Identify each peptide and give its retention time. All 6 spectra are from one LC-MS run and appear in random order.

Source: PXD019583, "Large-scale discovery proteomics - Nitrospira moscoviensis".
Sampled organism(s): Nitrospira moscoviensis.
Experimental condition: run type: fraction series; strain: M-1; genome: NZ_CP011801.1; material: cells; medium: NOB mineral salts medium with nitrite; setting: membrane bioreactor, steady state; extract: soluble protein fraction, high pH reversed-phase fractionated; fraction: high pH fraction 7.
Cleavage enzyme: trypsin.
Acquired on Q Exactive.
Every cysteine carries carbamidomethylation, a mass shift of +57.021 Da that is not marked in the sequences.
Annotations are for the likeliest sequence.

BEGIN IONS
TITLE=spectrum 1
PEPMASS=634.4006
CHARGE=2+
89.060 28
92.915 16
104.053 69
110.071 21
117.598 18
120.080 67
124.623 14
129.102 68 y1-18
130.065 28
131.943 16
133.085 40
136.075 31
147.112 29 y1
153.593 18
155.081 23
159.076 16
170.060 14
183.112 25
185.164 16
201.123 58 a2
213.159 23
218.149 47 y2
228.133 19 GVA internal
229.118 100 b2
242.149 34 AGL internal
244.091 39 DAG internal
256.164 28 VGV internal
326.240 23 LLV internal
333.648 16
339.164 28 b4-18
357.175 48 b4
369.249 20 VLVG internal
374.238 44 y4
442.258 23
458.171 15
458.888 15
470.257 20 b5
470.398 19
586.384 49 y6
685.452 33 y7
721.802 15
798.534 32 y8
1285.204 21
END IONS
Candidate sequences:
1. IDAGLLVLVGVAK	confident
RT: 90.3 min

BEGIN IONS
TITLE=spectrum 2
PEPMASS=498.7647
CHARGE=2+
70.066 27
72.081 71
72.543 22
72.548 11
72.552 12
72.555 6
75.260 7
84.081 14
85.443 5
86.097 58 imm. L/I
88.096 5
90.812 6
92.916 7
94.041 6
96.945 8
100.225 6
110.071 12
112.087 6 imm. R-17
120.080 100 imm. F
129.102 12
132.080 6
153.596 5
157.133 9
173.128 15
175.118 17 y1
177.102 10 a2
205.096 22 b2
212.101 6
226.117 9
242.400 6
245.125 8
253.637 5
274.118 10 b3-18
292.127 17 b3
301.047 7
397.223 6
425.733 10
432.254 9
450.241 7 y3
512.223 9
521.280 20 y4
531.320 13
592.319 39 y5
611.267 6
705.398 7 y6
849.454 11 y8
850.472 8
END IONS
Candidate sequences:
1. FGSLAAFQR	confident
RT: 49.2 min

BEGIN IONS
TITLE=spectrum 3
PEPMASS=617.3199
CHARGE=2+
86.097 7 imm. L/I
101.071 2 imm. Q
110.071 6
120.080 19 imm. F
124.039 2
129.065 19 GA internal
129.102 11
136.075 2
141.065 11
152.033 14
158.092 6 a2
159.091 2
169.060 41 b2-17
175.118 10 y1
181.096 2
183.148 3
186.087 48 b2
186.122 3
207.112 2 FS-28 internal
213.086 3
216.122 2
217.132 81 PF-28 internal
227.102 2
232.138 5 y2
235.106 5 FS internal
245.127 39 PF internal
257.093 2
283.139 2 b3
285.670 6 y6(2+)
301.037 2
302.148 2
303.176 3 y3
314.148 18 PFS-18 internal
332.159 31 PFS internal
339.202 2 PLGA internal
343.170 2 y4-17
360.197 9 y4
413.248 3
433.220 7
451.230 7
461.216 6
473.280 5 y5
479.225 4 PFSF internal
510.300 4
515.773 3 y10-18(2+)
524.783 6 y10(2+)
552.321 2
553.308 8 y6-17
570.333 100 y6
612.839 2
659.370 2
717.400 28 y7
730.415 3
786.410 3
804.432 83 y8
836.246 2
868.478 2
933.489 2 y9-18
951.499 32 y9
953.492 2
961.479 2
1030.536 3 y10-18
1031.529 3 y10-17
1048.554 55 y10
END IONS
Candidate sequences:
1. GQPFSFPLGAGR	confident
RT: 65.9 min

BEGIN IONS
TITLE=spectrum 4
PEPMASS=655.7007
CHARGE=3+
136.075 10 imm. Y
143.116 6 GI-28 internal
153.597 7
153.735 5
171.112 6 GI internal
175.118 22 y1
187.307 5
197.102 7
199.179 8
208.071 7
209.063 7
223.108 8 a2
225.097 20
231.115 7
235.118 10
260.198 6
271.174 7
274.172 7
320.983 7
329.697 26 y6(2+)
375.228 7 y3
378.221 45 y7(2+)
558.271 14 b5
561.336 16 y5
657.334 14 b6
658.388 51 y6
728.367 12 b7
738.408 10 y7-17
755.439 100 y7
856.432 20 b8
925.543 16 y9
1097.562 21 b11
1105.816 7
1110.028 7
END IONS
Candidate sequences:
1. SYGIHVAQLAGLPPSVISR	confident
RT: 74.0 min

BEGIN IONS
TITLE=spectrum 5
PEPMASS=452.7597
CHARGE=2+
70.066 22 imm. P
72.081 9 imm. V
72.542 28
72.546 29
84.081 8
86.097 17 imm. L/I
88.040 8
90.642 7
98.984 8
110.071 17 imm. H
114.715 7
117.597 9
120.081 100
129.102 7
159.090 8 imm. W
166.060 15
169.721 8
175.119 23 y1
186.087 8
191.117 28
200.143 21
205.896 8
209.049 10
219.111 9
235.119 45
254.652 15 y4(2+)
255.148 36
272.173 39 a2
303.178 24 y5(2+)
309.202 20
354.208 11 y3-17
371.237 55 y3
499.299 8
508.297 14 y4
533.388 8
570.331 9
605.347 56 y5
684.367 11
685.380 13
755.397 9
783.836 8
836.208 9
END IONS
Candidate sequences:
1. WLPHPVR	fairly confident
RT: 27.5 min

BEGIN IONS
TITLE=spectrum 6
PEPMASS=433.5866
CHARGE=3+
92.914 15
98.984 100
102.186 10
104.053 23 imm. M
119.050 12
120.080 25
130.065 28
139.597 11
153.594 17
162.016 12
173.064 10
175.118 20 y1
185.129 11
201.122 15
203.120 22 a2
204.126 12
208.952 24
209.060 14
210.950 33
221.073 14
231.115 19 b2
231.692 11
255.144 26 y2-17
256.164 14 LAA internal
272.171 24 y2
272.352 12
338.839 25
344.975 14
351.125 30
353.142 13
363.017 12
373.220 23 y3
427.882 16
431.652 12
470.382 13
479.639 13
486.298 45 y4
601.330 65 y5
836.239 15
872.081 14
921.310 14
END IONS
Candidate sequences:
1. MVLAAIVDITPR	confident
RT: 80.9 min